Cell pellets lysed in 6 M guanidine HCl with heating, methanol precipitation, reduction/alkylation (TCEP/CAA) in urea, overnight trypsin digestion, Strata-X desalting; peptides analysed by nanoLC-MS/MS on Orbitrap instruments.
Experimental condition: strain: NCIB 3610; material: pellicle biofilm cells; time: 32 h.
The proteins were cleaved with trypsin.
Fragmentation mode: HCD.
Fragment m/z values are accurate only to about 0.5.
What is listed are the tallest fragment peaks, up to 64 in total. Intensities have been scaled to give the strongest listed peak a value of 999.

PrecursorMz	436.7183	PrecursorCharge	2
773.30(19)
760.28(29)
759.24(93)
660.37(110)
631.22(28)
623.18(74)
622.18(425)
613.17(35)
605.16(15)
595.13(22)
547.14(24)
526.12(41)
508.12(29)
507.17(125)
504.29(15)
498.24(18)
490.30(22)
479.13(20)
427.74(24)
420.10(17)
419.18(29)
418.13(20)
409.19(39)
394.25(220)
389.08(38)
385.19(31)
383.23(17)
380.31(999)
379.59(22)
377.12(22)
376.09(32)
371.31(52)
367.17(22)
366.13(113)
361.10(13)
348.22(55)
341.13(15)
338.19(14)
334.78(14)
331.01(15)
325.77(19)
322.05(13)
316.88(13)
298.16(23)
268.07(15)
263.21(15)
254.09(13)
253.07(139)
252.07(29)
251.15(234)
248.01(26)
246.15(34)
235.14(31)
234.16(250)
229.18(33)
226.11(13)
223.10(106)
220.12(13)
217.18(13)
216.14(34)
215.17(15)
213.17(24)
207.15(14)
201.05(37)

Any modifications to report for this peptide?
Yes. Present: carbamidomethylation on C5.

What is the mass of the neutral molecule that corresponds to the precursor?
Take the m/z, subtract 1.00728, multiply what remains by 2, and you get 871.422 Da.

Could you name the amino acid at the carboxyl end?
Lysine, symbol K.

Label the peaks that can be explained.
234.16 y2+, 394.25 y3+, 507.17 y4+, 622.18 y5+, 759.24 y6+, 380.31 y6++, 251.15 b2+, 366.13 b3+, 216.14 y2-H2O+, 376.09 y3-H2O+, 348.22 b3-H2O+, 223.10 a2+, 367.17 b3+ iso1, 508.12 y4+ iso1, 623.18 y5+ iso1, 760.28 y6+ iso1

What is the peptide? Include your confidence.
1. IHDIC[+57.0215]SK: 99%

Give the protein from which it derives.
Uncharacterized protein YxbA (yxbA, P46325), residues 48 to 54.

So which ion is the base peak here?
The signal at m/z 380.31 corresponds to y6++, namely the last 6 residues (HDICSK), charge 2+.

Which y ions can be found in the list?
y2, y3, y4, y5 and y6.

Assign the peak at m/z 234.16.
Assignment for m/z 234.16: y2+, i.e. the last 2 residues (SK), charge 1+.